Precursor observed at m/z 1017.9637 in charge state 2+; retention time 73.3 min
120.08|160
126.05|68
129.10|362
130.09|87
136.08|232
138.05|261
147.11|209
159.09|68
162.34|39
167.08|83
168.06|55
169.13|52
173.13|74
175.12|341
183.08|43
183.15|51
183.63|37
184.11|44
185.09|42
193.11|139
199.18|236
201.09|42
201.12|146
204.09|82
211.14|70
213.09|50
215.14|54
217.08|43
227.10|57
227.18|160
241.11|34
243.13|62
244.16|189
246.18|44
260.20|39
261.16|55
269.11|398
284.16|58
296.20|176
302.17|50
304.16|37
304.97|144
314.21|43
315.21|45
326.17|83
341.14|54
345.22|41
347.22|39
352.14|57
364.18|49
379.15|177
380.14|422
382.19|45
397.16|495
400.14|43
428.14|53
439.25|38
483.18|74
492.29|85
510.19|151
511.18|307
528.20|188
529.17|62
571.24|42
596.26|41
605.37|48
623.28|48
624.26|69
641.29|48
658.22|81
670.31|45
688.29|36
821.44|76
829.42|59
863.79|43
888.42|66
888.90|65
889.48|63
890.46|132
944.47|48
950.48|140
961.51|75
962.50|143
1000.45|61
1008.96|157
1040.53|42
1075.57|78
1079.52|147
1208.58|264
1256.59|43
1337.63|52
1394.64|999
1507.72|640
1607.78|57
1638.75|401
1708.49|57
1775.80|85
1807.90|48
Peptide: QMHMIGEEEESEIFGLR (confident)
Molecular formula: C86H135N23O30S2 | Precursor mass error: -2.9 ppm | Matched intensity: 54% | Taxon: Mus musculus | Order not fixed by the main ion series: Q1-M2, S11-E12, G15-L16
Fragment annotation: imm F at 120.08; y1 at 175.12; int EI-CO at 215.14; int ES at 217.08; int MH-CO at 241.11; int EI at 243.13; int MH at 269.11; y3 at 345.22; b3-H2O at 379.15; b3-NH3 at 380.14; int HMI at 382.19; b3 at 397.16; int MHM at 400.14; y4 at 492.29; b4-H2O at 510.19; b4-NH3 at 511.18; b4 at 528.20; y5 at 605.37; b5-H2O at 623.28; b5-NH3 at 624.26; b5 at 641.29; y7 at 821.44; y15++ at 888.42; y8 at 950.48; precursor-H2O++ at 1008.96; y9 at 1079.52; y10 at 1208.58; y11 at 1337.63; y12 at 1394.64; y13 at 1507.72; y14 at 1638.75; y15 at 1775.80

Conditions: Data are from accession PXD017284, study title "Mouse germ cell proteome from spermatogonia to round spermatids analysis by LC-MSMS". Species sampled: Mus musculus. Sample details: material: male germ cells; fraction: fraction 1. Digestion of the proteins employed trypsin. Spectra were acquired by HCD fragmentation; the instrument was Q Exactive HF.